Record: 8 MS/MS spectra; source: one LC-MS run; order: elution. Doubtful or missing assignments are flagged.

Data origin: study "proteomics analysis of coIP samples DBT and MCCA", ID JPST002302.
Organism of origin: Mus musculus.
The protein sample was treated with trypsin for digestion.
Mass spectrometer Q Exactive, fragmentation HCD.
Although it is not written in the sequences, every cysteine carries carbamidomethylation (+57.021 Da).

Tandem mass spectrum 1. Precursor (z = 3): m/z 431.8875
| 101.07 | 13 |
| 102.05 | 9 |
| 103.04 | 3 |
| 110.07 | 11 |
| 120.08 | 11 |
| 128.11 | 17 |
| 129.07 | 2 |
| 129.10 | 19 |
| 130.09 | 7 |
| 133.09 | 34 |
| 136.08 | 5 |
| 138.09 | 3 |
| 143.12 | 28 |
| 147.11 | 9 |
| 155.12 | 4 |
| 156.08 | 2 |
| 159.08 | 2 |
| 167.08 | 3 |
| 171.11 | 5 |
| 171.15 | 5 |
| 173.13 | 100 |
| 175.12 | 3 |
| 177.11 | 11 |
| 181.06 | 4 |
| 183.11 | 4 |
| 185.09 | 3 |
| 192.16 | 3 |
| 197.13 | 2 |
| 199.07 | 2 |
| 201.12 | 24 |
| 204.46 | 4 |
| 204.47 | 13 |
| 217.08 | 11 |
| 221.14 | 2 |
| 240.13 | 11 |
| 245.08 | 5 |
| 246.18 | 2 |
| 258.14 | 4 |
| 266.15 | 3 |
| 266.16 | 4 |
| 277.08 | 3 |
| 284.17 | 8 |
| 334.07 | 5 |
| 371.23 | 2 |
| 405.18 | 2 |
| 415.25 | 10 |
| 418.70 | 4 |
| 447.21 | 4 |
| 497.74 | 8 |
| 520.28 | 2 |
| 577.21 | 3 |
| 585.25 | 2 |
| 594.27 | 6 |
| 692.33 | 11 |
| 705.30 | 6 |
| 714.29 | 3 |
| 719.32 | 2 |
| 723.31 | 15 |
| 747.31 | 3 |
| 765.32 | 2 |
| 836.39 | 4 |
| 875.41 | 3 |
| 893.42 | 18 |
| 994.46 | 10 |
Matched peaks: 102.05 (immonium E), 110.07 (immonium H), 120.08 (immonium F), 129.10 (y1-H2O+), 130.09 (y1-NH3+), 143.12 (int GI-CO), 147.11 (y1+), 159.08 (int TG), 171.11 (int GI), 173.13 (a2+), 183.11 (b2-H2O+), 201.12 (b2+), 240.13 (int VTG-H2O), 258.14 (int VTG), 266.16 (y2-H2O+), 284.17 (y2+), 371.23 (int VTGI), 418.70 (y6++), 447.21 (y7++), 497.74 (y8++), 577.21 (int EM[Dioxidation]FH), 594.27 (y4+), 705.30 (y5-H2O+), 723.31 (y5+), 836.39 (y6+), 875.41 (y7-H2O+), 893.42 (y7+), 994.46 (y8+)
Rank 1: TVVTGIEM[Dioxidation]FHK
Conf.: 85%

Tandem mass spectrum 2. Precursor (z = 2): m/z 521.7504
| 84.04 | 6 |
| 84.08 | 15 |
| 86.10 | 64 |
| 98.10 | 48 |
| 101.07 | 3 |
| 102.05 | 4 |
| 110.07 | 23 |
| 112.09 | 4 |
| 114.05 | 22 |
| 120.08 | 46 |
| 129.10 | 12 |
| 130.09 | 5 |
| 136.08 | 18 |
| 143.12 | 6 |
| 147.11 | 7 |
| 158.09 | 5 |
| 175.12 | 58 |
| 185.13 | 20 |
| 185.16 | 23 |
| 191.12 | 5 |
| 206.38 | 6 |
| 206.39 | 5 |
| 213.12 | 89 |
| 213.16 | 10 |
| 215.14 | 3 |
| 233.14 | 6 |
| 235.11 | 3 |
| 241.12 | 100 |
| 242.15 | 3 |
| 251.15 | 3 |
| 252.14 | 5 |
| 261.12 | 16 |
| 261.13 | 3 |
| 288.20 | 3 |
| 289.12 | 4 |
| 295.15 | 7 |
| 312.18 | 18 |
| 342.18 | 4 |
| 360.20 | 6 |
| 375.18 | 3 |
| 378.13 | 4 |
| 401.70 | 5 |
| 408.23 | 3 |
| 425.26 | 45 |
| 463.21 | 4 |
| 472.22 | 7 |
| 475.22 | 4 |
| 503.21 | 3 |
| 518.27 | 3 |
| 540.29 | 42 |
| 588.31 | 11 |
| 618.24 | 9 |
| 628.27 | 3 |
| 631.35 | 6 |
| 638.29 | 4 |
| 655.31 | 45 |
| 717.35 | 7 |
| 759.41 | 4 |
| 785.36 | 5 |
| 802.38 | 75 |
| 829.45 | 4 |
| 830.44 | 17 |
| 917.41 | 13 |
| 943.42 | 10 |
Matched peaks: 86.10 (immonium L/I), 98.10 (a1+), 110.07 (immonium H), 112.09 (immonium R-NH3), 120.08 (immonium F), 158.09 (y1-NH3+), 175.12 (y1+), 213.12 (a2+), 241.12 (b2+), 251.15 (int IH), 295.15 (y2-NH3+), 312.18 (y2+), 378.13 (int DFD), 401.70 (y6++), 408.23 (y3-NH3+), 425.26 (y3+), 503.21 (b4+), 540.29 (y4+), 618.24 (b5+), 638.29 (y5-NH3+), 655.31 (y5+), 785.36 (y6-NH3+), 802.38 (y6+), 917.41 (y7+)
Rank 1: [Delta:H(2)C(2)]-VDFDDIHR
Conf.: 80%

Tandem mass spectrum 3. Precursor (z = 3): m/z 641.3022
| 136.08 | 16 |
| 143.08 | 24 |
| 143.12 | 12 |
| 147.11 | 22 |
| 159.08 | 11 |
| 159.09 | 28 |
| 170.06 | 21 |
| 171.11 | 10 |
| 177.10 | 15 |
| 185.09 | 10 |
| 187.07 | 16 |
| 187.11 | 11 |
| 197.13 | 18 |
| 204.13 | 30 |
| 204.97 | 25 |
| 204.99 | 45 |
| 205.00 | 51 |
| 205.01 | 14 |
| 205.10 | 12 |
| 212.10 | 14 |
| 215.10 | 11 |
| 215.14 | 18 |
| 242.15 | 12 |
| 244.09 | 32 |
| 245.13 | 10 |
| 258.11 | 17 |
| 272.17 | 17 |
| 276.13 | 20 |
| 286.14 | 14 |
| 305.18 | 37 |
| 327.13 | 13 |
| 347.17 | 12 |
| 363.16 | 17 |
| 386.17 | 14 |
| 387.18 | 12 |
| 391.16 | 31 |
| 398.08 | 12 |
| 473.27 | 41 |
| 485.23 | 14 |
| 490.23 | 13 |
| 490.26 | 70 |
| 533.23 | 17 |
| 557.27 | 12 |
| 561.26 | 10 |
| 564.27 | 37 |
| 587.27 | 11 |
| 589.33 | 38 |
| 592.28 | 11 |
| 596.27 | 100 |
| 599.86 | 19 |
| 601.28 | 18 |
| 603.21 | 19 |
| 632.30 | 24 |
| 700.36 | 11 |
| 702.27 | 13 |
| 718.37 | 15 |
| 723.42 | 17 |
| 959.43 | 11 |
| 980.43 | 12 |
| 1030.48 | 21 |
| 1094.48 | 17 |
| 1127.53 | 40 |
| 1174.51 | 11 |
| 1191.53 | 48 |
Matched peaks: 143.08 (b2+), 147.11 (y1+), 187.11 (y2-NH3+), 204.13 (y2+), 242.15 (b3+), 244.09 (int DAG), 276.13 (int AGF), 286.14 (int AVD), 305.18 (y3+), 327.13 (int PND), 391.16 (int DAGF), 485.23 (b6+), 490.26 (y5+), 564.27 (y11-CH4SO++), 587.27 (y11-H2O++), 589.33 (y6+), 596.27 (y11++), 603.21 (int PNDM[Oxidation]Q[Deamidated]), 632.30 (b7+), 700.36 (y7-H2O+), 702.27 (int PNDM[Oxidation]Q[Deamidated]V), 718.37 (y7+), 980.43 (y9+), 1030.48 (y10-CH4SO+), 1094.48 (y10+), 1127.53 (y11-CH4SO+), 1174.51 (y11-NH3+), 1191.53 (y11+)
Rank 1: AAVDAGFVPNDM[Oxidation]Q[Deamidated]VGQTGK
Conf.: 98%

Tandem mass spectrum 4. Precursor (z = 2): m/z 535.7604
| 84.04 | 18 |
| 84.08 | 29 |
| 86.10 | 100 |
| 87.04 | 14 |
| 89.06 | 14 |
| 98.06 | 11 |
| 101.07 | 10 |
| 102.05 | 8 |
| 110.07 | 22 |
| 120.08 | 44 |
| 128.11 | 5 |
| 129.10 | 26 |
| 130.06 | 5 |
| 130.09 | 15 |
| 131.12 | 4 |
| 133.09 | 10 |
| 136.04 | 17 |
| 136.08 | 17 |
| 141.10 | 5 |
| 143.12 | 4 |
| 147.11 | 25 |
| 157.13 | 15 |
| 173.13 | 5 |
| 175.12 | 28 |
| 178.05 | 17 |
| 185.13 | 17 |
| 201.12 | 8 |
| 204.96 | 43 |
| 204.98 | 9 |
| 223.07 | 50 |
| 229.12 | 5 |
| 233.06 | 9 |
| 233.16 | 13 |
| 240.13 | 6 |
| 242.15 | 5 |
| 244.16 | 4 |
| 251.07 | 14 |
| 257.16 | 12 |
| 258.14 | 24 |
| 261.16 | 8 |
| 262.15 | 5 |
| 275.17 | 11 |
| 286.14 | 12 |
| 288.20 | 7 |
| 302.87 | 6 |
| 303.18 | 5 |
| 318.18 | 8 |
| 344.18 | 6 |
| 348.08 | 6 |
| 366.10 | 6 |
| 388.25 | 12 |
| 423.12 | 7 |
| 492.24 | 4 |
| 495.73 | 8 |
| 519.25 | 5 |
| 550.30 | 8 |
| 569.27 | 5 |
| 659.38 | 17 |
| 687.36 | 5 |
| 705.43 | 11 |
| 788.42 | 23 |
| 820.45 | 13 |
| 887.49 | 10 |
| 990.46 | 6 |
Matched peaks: 84.04 (immonium Q-NH3), 84.08 (immonium K-NH3), 86.10 (immonium L/I), 101.07 (immonium Q), 120.08 (immonium F), 129.10 (y1-H2O+), 130.09 (y1-NH3+), 136.04 (a1+), 147.11 (y1+), 223.07 (a2+), 233.06 (b2-H2O+), 233.16 (int LF-CO), 242.15 (int LQ), 251.07 (b2+), 257.16 (y2-H2O+), 258.14 (y2-NH3+), 261.16 (int LF), 275.17 (y2+), 286.14 (int DGL), 318.18 (int GLF), 348.08 (b3-H2O+), 366.10 (b3+), 388.25 (y3+), 423.12 (b4+), 705.43 (y6+), 820.45 (y7+)
Rank 1: M[Dioxidation]SDGLFLQK
Conf.: 90%

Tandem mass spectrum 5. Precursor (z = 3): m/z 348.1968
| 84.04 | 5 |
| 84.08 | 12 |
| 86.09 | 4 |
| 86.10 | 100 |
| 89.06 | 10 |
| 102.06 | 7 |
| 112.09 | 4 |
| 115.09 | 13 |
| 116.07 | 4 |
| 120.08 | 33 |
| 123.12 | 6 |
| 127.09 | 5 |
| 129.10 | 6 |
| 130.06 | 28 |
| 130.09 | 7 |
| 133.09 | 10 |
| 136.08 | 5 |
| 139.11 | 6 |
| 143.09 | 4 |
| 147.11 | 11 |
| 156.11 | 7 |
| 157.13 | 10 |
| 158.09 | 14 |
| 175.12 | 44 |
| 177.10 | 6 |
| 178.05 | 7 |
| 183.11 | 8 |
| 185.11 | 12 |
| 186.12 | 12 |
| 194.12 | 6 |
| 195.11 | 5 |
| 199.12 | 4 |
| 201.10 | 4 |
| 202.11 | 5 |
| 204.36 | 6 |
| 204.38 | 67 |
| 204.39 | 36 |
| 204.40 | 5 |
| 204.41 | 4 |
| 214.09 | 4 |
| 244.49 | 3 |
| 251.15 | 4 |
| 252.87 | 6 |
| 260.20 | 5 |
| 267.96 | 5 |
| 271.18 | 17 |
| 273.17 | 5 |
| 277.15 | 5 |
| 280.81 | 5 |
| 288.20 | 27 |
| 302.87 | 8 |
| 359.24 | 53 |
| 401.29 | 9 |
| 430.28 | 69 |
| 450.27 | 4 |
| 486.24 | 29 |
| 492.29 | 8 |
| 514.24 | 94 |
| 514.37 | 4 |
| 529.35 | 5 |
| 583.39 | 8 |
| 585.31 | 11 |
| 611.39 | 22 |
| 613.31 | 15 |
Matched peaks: 84.04 (immonium E-H2O), 86.10 (immonium L/I), 102.06 (immonium E), 112.09 (immonium R-NH3), 158.09 (y1-NH3+), 175.12 (y1+), 199.12 (b1+), 271.18 (y2-NH3+), 288.20 (y2+), 359.24 (y3+), 430.28 (y4+), 486.24 (a3+), 514.24 (b3+), 529.35 (y5+), 585.31 (a4+), 613.31 (b4+)
Rank 1: [Acetyl]-RWEVAALR
Conf.: 85%

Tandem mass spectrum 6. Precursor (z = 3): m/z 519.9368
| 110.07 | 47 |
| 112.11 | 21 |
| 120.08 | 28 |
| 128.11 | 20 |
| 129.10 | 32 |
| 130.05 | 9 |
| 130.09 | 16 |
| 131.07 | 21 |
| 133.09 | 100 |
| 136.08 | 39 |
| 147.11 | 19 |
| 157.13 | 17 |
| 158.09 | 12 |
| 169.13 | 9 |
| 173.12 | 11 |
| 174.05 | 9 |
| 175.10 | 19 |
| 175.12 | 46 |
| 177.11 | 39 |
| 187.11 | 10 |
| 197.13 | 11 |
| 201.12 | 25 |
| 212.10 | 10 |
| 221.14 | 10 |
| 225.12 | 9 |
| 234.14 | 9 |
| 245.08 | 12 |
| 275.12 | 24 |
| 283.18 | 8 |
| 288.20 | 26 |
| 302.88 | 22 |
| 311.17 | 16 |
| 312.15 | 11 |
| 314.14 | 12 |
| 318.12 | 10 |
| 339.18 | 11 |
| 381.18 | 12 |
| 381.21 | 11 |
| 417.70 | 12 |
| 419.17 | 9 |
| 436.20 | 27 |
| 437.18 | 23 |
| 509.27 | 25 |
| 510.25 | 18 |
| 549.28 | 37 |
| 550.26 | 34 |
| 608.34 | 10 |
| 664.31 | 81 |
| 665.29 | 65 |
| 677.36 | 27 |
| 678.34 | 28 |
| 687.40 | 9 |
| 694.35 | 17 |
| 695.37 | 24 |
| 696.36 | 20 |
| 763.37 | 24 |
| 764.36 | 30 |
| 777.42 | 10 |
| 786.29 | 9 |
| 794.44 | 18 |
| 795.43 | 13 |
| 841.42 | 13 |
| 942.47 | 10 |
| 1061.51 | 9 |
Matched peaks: 158.09 (y1-NH3+), 169.13 (a2+), 175.12 (y1+), 197.13 (b2+), 312.15 (int PN[Deamidated]V), 314.14 (int TPN[Deamidated]), 318.12 (y2-NH3+), 419.17 (y3-NH3+), 436.20 (y3+), 510.25 (b5+), 549.28 (y4+), 664.31 (y5+), 678.34 (b7-H2O+), 696.36 (b7+), 763.37 (y6+), 777.42 (b8-H2O+), 795.43 (b8+)
Rank 1: VPTPN[Deamidated]VSVVDLTCR
Conf.: 50%
Other possibilities: VPTPNVSVVDLTCR isolated at M+1 (prob. 20%)
The extra dalton could be deamidation or an isotope peak.

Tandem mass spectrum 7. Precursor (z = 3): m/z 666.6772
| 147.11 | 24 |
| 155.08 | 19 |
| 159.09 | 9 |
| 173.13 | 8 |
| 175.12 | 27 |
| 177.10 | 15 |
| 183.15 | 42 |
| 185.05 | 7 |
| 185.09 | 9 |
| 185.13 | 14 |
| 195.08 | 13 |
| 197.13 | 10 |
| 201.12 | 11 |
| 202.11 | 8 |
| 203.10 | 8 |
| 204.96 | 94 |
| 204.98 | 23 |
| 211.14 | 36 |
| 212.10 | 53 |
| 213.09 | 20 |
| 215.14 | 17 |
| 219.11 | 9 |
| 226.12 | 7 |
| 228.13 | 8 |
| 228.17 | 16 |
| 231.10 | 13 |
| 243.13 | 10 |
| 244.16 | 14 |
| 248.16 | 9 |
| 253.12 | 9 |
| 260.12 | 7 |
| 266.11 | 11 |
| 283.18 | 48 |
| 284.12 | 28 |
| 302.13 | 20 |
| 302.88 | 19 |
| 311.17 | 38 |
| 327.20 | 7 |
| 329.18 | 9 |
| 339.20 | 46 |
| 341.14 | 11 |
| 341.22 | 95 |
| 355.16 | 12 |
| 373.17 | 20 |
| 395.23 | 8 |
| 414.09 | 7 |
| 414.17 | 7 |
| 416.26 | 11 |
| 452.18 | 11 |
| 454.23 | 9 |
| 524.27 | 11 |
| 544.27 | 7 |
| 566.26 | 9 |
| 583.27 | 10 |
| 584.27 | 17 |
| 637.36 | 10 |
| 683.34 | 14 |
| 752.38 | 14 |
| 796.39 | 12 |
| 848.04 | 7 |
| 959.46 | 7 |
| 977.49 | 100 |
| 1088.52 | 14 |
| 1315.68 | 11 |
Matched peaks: 147.11 (y1+), 203.10 (a2+), 212.10 (int PGG), 213.09 (b2-H2O+), 226.12 (int APG), 231.10 (b2+), 248.16 (y2+), 284.12 (b3-H2O+), 302.13 (b3+), 311.17 (int PGGV), 339.20 (int PLQ), 341.14 (int PQD), 355.16 (b4-H2O+), 373.17 (b4+), 395.23 (y3+), 454.23 (int PQDL), 524.27 (y4+), 544.27 (y9-H2O++), 566.26 (b7-H2O+), 583.27 (int PQDLE), 584.27 (b7+), 637.36 (y5+), 683.34 (b8+), 752.38 (y6+), 977.49 (y8+), 1088.52 (y9-NH3+), 1315.68 (y11+)
Rank 1: [Acetyl]-TSAAPGGVPLQPQDLEFTK
Conf.: 85%

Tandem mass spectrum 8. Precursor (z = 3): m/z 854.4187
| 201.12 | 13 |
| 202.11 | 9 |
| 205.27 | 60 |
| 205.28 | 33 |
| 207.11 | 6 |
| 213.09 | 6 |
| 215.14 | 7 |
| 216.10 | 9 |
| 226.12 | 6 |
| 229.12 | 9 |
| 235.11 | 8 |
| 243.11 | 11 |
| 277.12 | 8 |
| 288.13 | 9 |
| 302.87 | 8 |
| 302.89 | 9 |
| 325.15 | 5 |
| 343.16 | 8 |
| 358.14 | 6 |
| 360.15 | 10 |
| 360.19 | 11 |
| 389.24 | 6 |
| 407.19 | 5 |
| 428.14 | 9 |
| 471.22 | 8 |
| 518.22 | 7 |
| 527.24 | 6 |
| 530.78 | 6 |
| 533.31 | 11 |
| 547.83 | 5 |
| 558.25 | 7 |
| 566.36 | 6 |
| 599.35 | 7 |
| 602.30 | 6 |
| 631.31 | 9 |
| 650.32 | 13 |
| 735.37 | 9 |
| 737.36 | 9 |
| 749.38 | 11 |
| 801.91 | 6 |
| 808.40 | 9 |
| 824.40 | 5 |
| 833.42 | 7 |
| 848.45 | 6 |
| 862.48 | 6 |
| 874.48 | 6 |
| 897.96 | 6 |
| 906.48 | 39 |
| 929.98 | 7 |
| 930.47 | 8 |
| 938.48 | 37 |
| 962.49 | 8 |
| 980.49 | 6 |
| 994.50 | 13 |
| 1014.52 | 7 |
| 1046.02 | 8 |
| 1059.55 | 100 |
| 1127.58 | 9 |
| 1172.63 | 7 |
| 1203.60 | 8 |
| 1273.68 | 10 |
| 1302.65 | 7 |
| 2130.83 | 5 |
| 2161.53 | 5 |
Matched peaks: 201.12 (a2+), 229.12 (b2+), 325.15 (b3-H2O+), 343.16 (b3+), 389.24 (y3+), 471.22 (b4+), 558.25 (b5+), 824.40 (y14-H2O++), 833.42 (y14++), 938.48 (y16++), 1046.02 (y18++)
Rank 1: IDNQSQPLGNKVEM[Dioxidation]EIVNMLEK
Conf.: 25%
Other possibilities: IDNQSQPLGNKVEMEIVNM[Dioxidation]LEK (prob. 15%)
The site of the modification is ambiguous.